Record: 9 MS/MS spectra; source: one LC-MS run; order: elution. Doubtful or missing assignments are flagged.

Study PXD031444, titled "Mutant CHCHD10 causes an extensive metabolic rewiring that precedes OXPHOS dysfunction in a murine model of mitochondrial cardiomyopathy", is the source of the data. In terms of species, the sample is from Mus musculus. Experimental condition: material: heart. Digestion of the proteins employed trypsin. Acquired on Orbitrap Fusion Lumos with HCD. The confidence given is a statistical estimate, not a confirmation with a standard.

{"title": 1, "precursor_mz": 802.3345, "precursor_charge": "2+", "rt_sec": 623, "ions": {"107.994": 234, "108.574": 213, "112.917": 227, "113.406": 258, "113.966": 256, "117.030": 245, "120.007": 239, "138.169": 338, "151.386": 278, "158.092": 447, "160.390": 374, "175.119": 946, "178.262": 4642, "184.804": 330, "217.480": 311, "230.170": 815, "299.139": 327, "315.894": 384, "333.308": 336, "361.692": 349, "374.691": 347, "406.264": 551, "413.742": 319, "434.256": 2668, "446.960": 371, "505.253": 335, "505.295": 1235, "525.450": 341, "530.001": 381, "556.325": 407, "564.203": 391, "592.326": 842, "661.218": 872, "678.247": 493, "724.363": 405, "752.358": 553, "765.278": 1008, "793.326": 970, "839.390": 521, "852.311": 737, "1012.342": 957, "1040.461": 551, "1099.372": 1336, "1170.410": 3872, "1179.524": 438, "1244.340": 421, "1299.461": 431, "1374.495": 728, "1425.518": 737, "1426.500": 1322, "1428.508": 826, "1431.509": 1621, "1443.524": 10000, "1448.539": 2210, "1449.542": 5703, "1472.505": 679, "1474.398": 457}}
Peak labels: no ion series assigned
Putative peptide: no peptide assigned

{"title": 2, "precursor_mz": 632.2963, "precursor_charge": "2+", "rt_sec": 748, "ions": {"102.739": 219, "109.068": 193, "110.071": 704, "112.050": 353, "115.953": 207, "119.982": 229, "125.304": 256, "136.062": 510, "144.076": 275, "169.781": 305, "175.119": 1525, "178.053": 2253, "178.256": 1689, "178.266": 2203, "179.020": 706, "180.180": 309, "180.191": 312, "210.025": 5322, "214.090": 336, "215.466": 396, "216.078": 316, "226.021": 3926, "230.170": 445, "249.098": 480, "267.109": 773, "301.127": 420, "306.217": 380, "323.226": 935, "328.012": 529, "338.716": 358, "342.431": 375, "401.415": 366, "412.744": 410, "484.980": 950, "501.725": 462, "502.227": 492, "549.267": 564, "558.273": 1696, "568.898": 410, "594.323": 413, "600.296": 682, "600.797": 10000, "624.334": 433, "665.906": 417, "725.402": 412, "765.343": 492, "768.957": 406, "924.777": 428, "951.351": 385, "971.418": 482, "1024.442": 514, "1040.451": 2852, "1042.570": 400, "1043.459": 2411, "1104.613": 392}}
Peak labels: no ion series assigned
Putative peptide: unknown

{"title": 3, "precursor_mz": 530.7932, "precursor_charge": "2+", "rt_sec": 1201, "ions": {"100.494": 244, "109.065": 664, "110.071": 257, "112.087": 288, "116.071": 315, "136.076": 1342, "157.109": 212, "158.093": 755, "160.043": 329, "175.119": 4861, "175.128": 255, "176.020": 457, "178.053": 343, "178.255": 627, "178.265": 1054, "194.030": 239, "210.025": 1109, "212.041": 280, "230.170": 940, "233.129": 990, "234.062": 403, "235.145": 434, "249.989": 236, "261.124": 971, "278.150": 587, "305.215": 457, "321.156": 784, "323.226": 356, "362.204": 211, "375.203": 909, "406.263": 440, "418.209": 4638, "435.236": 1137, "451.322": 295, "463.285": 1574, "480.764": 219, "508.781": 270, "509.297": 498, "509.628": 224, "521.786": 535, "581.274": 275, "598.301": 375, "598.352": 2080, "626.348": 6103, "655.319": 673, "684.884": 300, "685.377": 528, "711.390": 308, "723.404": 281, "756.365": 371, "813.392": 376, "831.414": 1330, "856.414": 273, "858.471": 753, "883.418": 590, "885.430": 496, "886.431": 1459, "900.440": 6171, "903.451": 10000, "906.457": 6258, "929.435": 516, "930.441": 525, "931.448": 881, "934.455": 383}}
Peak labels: no ion series assigned
Putative peptide: not identified

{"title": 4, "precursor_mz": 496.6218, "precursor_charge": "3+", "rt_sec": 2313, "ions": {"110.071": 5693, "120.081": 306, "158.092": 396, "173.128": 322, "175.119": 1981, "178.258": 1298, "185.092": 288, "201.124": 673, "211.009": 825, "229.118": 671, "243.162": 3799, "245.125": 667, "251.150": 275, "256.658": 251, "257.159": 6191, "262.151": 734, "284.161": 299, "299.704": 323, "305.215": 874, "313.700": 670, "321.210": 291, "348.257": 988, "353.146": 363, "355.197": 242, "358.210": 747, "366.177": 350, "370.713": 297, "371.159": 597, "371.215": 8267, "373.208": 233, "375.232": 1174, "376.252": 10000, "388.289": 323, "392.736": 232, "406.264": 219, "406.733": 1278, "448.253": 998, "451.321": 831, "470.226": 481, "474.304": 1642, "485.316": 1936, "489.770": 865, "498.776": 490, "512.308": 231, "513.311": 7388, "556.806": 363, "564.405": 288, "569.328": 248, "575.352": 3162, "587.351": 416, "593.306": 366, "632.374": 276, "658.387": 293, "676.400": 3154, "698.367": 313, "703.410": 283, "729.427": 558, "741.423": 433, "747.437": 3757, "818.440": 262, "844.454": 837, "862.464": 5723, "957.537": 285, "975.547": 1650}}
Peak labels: no ion series assigned
Putative peptide: no reliable match

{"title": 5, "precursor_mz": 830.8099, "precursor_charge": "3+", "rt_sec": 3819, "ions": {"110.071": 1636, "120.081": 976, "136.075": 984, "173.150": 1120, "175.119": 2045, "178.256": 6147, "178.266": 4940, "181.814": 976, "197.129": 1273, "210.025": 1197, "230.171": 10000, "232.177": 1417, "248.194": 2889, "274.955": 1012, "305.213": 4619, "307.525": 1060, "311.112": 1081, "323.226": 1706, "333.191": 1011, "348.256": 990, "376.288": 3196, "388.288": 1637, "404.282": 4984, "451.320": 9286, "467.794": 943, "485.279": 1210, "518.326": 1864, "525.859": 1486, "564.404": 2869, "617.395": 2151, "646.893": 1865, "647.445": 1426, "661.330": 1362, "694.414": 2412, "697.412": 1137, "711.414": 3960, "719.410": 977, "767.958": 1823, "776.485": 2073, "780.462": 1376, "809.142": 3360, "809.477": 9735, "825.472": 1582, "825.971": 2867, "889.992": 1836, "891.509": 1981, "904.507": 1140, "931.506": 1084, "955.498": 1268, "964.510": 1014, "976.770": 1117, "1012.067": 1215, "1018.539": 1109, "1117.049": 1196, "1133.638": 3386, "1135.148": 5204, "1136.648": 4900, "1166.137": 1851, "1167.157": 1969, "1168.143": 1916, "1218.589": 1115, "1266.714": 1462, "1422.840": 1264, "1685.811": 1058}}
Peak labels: no ion series assigned
Putative peptide: no peptide assigned

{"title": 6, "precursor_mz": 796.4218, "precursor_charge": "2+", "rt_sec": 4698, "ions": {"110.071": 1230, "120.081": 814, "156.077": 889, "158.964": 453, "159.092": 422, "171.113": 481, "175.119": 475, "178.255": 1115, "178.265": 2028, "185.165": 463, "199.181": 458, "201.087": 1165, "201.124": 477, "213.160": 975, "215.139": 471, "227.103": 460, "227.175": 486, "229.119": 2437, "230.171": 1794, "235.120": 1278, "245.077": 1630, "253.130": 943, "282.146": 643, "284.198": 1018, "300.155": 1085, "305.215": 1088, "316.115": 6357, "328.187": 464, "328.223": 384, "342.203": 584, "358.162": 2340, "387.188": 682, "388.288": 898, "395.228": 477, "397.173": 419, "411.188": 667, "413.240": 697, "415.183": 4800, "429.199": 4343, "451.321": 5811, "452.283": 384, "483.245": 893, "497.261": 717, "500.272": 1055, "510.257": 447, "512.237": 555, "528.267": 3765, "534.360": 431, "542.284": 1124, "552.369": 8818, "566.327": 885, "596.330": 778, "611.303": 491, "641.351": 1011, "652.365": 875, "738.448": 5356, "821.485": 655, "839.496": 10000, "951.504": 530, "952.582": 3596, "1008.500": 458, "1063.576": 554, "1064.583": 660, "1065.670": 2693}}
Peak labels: no ion series assigned
Putative peptide: no reliable match

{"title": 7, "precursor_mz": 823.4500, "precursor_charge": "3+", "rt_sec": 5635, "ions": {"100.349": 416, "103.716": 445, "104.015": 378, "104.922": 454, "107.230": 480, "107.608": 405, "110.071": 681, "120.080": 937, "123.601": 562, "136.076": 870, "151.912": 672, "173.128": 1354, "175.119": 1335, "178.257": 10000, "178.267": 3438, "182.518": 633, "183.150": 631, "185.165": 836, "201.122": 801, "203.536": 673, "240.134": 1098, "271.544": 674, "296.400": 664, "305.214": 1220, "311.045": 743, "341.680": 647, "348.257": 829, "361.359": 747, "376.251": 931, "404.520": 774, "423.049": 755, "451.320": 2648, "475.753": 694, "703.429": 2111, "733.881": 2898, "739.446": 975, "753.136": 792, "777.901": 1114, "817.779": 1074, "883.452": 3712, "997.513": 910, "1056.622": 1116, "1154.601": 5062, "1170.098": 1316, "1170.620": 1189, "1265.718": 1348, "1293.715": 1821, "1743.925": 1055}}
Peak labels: no ion series assigned
Putative peptide: none found

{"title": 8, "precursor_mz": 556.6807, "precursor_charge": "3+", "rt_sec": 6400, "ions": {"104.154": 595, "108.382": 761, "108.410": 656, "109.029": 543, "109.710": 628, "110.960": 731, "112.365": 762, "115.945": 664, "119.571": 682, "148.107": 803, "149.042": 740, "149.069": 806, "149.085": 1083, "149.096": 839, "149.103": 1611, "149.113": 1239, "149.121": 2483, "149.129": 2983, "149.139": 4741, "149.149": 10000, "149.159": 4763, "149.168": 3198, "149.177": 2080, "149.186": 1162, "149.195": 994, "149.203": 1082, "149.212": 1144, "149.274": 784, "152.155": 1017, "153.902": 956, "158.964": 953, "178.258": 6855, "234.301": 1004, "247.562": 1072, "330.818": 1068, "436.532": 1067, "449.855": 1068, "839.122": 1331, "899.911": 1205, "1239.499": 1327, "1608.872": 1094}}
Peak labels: no ion series assigned
Putative peptide: unassigned

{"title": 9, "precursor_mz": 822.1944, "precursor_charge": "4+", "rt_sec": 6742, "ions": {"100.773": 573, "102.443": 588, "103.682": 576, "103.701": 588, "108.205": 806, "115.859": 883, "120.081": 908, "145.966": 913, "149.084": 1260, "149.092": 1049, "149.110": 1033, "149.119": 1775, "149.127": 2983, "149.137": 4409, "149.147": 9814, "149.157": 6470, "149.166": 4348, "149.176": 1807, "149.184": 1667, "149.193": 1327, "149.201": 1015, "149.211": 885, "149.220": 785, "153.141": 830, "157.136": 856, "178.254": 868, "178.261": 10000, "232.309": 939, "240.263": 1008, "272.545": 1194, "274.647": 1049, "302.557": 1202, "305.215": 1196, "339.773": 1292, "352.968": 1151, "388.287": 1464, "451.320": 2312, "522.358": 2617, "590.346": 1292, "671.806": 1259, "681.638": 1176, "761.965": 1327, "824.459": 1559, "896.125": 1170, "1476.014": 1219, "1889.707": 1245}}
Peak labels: no ion series assigned
Putative peptide: none found